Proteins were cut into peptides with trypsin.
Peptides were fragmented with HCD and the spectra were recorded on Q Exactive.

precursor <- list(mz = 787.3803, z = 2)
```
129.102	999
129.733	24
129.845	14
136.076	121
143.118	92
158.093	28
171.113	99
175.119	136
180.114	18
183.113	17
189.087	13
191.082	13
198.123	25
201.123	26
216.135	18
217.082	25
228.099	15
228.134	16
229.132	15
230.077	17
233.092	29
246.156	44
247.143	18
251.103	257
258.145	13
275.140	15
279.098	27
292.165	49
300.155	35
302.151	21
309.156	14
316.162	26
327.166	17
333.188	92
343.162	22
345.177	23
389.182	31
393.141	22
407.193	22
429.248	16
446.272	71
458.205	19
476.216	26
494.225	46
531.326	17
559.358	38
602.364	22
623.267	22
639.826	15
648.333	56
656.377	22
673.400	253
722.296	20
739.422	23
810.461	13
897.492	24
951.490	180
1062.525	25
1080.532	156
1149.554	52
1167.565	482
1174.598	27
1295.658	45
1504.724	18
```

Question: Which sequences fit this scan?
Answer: DYKSEYDNLLSAR (near certain)

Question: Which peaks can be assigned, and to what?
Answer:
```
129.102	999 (n/a)
129.733	24 (n/a)
129.845	14 (n/a)
136.076	121 (imm. Y)
143.118	92 (n/a)
158.093	28 (y1-NH3)
171.113	99 (n/a)
175.119	136 (y1)
180.114	18 (n/a)
183.113	17 (internal-LS-H2O)
189.087	13 (internal-SE-CO)
191.082	13 (n/a)
198.123	25 (internal-KS-H2O)
201.123	26 (internal-LS)
216.135	18 (internal-KS)
217.082	25 (internal-SE)
228.099	15 (n/a)
228.134	16 (internal-NL)
229.132	15 (y2-NH3)
230.077	17 (internal-DN)
233.092	29 (n/a)
246.156	44 (y2)
247.143	18 (n/a)
251.103	257 (a2)
258.145	13 (n/a)
275.140	15 (n/a)
279.098	27 (b2)
292.165	49 (internal-YK)
300.155	35 (n/a)
302.151	21 (n/a)
309.156	14 (n/a)
316.162	26 (y3-NH3)
327.166	17 (internal-KSE-H2O)
333.188	92 (y3)
343.162	22 (internal-DNL)
345.177	23 (internal-KSE)
389.182	31 (b3-H2O)
393.141	22 (internal-YDN)
407.193	22 (b3)
429.248	16 (y4-NH3)
446.272	71 (y4)
458.205	19 (n/a)
476.216	26 (b4-H2O)
494.225	46 (b4)
531.326	17 (n/a)
559.358	38 (y5)
602.364	22 (n/a)
623.267	22 (b5)
639.826	15 (y11-NH3++)
648.333	56 (y11++)
656.377	22 (y6-NH3)
673.400	253 (y6)
722.296	20 (n/a)
739.422	23 (n/a)
810.461	13 (n/a)
897.492	24 (n/a)
951.490	180 (y8)
1062.525	25 (y9-H2O)
1080.532	156 (y9)
1149.554	52 (y10-H2O)
1167.565	482 (y10)
1174.598	27 (n/a)
1295.658	45 (y11)
1504.724	18 (n/a)
```

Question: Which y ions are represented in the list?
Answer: y1, y2, y3, y4, y5, y6, y8, y9, y10 and y11.

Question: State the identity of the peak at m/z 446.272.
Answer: m/z 446.272 = y4; the last 4 residues (LSAR), charge 1+.